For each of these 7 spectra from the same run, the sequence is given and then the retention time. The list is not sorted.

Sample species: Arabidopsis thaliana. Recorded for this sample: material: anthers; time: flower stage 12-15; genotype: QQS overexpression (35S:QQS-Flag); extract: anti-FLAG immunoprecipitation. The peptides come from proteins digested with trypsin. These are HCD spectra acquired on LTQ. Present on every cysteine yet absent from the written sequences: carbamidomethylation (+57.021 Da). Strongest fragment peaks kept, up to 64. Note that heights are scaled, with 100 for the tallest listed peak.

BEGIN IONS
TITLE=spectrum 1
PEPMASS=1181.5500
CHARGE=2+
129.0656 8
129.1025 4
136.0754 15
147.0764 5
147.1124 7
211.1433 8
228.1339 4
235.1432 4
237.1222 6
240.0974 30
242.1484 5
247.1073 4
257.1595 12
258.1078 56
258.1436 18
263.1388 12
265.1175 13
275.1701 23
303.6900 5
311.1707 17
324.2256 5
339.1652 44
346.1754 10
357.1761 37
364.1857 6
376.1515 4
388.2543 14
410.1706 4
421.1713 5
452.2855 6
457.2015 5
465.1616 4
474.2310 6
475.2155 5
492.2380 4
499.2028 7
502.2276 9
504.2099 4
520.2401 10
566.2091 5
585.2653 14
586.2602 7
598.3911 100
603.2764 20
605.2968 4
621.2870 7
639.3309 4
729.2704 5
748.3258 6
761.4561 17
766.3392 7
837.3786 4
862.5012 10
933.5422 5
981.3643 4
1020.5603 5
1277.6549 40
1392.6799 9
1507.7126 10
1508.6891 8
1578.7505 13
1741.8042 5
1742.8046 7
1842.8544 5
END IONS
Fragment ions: 147.1124: y1 +K | 275.1701: y2 +Q | 388.2543: y3 +I | 598.3911: y5 +PL | 761.4561: y6 +Y | 862.5012: y7 +T | 933.5422: y8 +A | 1277.6549: y11 +PCS | 639.3309: y11++ | 1392.6799: y12 +D | 1507.7126: y13 +D | 1578.7505: y14 +A | 1741.8042: y15 +Y | 1842.8544: y16 +T | 258.1078: b2 +EQ | 357.1761: b3 +V | 520.2401: b4 +Y | 621.2870: b5 +T | 129.1025: y1-H2O | 257.1595: y2-H2O | 258.1436: y2-NH3 | 240.0974: b2-H2O | 339.1652: b3-H2O | 502.2276: b4-H2O | 603.2764: b5-H2O | 766.3392: b6-H2O | 837.3786: b7-H2O | 211.1433: internal-PL | 228.1339: internal-QV | 235.1432: internal-VY-CO | 237.1222: internal-YT-CO | 242.1484: internal-IQ | 247.1073: internal-YT-H2O | 263.1388: internal-VY | 265.1175: internal-YT | 324.2256: internal-PLI | 346.1754: internal-VYT-H2O | 364.1857: internal-VYT | 452.2855: internal-PLIQ | 465.1616: internal-YADD | 136.0754: immonium Y | 1742.8046: y15 iso1
Ranking:
1. EQVYTYADDPCSATYPLIQK [99%]
Elution time: 40.8 minutes

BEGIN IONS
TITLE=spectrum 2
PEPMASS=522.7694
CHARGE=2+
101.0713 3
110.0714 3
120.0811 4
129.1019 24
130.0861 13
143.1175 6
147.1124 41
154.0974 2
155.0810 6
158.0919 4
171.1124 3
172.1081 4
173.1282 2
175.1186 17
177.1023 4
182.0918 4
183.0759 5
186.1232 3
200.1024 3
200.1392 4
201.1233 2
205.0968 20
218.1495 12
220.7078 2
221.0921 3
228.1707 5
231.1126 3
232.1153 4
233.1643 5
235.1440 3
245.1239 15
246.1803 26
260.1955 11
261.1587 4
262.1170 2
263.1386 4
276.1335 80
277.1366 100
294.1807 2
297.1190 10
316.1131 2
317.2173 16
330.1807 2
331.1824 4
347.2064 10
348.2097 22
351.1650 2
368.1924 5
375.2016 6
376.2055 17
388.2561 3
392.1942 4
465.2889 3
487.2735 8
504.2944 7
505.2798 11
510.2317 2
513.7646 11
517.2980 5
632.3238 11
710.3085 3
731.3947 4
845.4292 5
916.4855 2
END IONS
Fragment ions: 147.1124: y1 +K | 218.1495: y2 +A | 317.2173: y3 +V | 388.2561: y4 +A | 517.2980: y5 +E | 632.3238: y6 +D | 731.3947: y7 +V | 845.4292: y8 +N | 200.1024: b2 +QA | 129.1019: y1-H2O | 130.0861: y1-NH3 | 200.1392: y2-H2O | 201.1233: y2-NH3 | 182.0918: b2-H2O | 183.0759: b2-NH3 | 297.1190: b3-NH3 | 510.2317: b5-H2O | 710.3085: b7-H2O | 101.0713: a1 | 172.1081: a2 | 513.7646: p-H2O++ | 316.1131: internal-DEA
Ranking:
1. QANVDEAVAK [99%]
Elution time: 9.0 minutes

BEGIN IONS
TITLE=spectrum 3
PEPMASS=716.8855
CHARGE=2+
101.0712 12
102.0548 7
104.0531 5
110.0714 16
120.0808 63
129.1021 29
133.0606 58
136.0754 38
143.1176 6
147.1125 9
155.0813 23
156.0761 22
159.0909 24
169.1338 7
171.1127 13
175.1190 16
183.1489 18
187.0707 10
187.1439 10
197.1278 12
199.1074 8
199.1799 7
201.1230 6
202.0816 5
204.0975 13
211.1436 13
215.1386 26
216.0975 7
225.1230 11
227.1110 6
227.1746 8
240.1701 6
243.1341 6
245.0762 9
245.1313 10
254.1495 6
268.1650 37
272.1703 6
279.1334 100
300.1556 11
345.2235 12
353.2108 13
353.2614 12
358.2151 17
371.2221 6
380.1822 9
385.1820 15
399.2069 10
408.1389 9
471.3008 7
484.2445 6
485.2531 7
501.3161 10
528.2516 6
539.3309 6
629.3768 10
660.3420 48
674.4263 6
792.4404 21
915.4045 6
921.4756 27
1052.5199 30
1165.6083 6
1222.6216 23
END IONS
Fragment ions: 175.1190: y1 +R | 345.2235: y3 +GL | 501.3161: y5 +GV | 629.3768: y6 +Q | 792.4404: y7 +Y | 921.4756: y8 +E | 1052.5199: y9 +M | 1165.6083: y10 +L | 1222.6216: y11 +G | 660.3420: y12++ +P | 211.1436: b2 +LP | 268.1650: b3 +G | 183.1489: a2 | 240.1701: a3 | 399.2069: internal-PGLM | 528.2516: internal-PGLME | 101.0712: immonium Q | 102.0548: immonium E | 104.0531: immonium M | 136.0754: immonium Y
Ranking:
1. LPGLMEYQGVGLR [99%]
Elution time: 45.5 minutes

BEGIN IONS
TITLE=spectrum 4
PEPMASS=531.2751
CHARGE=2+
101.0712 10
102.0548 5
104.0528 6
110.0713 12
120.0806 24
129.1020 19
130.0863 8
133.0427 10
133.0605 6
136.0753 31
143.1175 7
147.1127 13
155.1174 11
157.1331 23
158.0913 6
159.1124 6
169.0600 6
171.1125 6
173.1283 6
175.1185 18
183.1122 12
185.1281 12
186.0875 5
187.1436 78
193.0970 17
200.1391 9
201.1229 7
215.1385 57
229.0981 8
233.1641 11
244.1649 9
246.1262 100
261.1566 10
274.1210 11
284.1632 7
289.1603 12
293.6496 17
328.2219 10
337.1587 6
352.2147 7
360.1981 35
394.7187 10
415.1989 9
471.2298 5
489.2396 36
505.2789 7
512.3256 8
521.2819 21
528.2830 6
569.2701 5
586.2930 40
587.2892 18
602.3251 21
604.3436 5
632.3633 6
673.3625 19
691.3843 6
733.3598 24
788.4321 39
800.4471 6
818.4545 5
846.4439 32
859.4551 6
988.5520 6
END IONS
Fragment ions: 147.1127: y1 +K | 261.1566: y2 +N | 505.2789: y4 +ML | 604.3436: y5 +V | 691.3843: y6 +S | 788.4321: y7 +P | 394.7187: y7++ | 274.1210: b2 +CL | 129.1020: y1-H2O | 130.0863: y1-NH3 | 673.3625: y6-H2O | 133.0427: a1 | 246.1262: a2 | 415.1989: internal-PSVM | 528.2830: internal-PSVML | 104.0528: immonium M
Ranking:
1. CLPSVMLNK [99%]
Further peaks fit a co-eluting peptide: TIIFPEANR (2+), giving 175.1185: y1 | 215.1385: b2 | 289.1603: y2 | 328.2219: b3 | 360.1981: y3 | 489.2396: y4 | 586.2930: y5 | 733.3598: y6 | 846.4439: y7
Elution time: 29.3 minutes

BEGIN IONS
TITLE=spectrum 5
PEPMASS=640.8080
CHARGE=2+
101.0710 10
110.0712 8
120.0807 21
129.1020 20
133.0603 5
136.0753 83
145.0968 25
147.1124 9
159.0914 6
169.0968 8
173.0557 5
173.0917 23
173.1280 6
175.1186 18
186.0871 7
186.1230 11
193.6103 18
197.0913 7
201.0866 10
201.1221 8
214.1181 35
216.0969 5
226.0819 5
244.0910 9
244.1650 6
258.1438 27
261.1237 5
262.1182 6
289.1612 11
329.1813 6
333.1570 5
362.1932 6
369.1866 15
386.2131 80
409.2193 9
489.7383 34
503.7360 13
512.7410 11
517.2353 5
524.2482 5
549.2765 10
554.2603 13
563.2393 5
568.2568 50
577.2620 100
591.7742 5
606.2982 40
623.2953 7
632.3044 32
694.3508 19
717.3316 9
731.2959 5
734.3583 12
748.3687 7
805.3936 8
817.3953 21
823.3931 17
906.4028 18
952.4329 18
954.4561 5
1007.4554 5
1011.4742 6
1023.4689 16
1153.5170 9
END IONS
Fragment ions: 175.1186: y1 +R | 409.2193: y3 +YA | 524.2482: y4 +D | 694.3508: y6 +GL | 823.3931: y7 +E | 952.4329: y8 +E | 1023.4689: y9 +A | 258.1438: b3 +SGL | 329.1813: b4 +A | 136.0753: immonium Y
Ranking:
1. SGLAEEGLDYAR [99%]
Further peaks fit a co-eluting peptide: TAENFANYTGDQGYPGGR (3+), giving 173.0917: b2 | 289.1612: y3 | 386.2131: y4 | 549.2765: y5 | 606.2982: y6 | 734.3583: y7 | 906.4028: y9 | 1007.4554: y10
Elution time: 27.1 minutes

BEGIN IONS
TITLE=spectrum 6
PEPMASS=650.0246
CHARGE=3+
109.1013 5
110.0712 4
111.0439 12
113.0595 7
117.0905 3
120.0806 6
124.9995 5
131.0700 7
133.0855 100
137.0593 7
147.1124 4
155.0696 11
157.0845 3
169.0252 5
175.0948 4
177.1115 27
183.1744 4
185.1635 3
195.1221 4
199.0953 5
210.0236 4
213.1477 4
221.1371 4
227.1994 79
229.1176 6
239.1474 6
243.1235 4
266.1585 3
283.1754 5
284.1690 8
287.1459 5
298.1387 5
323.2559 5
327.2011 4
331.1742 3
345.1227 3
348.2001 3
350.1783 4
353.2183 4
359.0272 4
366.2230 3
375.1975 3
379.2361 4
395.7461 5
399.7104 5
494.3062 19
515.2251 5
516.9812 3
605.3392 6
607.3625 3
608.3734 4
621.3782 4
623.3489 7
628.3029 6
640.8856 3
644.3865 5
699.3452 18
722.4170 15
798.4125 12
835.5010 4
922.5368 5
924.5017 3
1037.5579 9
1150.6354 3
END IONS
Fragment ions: 147.1124: y1 +K | 284.1690: y2 +H | 494.3062: y4 +PL | 623.3489: y5 +E | 722.4170: y6 +V | 835.5010: y7 +L | 922.5368: y8 +S | 1037.5579: y9 +D | 1150.6354: y10 +L | 345.1227: b3 +CPS | 515.2251: b5 +AV | 628.3029: b6 +L | 699.3452: b7 +A | 798.4125: b8 +V | 266.1585: y2-H2O | 605.3392: y5-H2O | 348.2001: internal-PLH | 110.0712: immonium H
Ranking:
1. CPSAVLAVLDSLVEPLHK [99%]
Elution time: 57.3 minutes

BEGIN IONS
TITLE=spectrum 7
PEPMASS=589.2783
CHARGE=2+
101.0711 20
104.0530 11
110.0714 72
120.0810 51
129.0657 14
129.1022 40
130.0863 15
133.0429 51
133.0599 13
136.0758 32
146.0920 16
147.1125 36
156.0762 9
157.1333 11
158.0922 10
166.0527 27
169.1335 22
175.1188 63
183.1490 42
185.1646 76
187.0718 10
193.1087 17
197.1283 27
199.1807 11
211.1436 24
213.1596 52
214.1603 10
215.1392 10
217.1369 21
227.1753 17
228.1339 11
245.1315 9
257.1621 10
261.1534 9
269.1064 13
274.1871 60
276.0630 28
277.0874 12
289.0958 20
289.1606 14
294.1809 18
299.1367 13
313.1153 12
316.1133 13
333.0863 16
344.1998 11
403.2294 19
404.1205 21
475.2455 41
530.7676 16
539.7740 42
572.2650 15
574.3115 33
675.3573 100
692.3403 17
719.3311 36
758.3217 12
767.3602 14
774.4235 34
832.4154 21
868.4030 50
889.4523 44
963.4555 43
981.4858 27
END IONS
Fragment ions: 175.1188: y1 +R | 289.1606: y2 +N | 475.2455: y3 +W | 574.3115: y4 +V | 675.3573: y5 +T | 774.4235: y6 +V | 889.4523: y7 +D | 129.0657: b2 +AG | 289.0958: b3 +C | 404.1205: b4 +D | 158.0922: y1-NH3 | 101.0711: a2 | 333.0863: internal-GCD | 133.0429: immonium C(cam)
Ranking:
1. AGCDVTVWNR [90%]
Elution time: 21.9 minutes